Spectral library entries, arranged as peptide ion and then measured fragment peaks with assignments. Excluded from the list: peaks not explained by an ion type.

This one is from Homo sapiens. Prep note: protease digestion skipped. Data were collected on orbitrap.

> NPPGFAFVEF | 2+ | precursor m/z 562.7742
120.081 100 immonium F
155.081 4 int PG
166.086 66 y1
184.108 9 a2
201.123 5 int VE-CO
212.103 4 b2
229.118 6 int VE
252.134 4 int PPG
277.119 38 y2-H2O
302.150 9 int PGF
373.187 10 int PGFA
399.203 8 int PPGF
470.240 14 int PPGFA
496.219 6 b5-NH3
520.256 7 int PGFAF
567.256 17 b6-NH3
584.283 12 b6
617.308 17 int PPGFAF
703.354 5 a7
714.324 18 b7-NH3
731.351 19 b7
830.420 8 b8
ID confidence: 0.99